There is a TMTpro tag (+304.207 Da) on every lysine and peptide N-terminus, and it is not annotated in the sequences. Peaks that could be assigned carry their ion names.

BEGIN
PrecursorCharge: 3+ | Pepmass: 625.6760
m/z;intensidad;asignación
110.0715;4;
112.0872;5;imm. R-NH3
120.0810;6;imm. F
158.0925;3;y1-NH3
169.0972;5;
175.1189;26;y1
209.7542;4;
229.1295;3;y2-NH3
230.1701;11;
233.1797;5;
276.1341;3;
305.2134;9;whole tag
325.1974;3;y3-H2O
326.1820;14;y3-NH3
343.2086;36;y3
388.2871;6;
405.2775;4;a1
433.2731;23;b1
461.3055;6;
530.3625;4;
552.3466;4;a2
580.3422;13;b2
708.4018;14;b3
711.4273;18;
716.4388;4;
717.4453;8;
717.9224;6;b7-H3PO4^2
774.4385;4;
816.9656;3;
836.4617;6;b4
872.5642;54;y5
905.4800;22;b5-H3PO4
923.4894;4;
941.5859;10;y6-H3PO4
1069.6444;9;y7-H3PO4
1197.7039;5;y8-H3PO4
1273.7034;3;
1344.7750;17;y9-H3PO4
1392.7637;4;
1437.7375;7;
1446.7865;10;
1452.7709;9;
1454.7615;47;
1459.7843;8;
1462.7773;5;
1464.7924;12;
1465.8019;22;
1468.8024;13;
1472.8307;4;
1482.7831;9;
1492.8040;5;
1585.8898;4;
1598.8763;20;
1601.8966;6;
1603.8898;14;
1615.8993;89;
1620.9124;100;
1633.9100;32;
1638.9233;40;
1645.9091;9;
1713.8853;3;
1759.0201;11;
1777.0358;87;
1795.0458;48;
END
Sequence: QFQQS(ph)PKPAR - very high, 99%
Mods: phosphorylation on S5
Monoisotopic mass: 1874.0061 Da
Mass error: +0.0 ppm
Explained intensity: 29%
Cleavages seen: 7 of 9
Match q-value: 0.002
From protein: Cysteine and glycine-rich protein 3 (CSRP3, P50461)
Specificity: one end was not made by the enzyme

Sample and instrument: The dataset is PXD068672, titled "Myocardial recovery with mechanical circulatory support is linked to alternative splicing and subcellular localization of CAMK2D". The sample was taken from Homo sapiens. The study looks for molecular signatures of myocardial recovery after left ventricular assist device (LVAD) support in heart failure. Paired pre- and post-LVAD left ventricular samples from responders and non-responders, plus non-failing control hearts, were profiled by TMTpro quantitative proteomics and phosphoproteomics. SP3 digestion with Lys-C/trypsin, serial TiO2 then Fe-NTA phosphopeptide enrichment, TMTpro labelling, high-pH reversed-phase fractionation into 12 fractions, nanoLC C18 on Q Exactive HF-X, MS2 by HCD. The sample: material: left ventricular myocardium. enzyme=trypsin. Instrument for these spectra: Q Exactive HF-X. Fragment m/z values are singly charged equivalents where a charge could be assigned, and as recorded otherwise.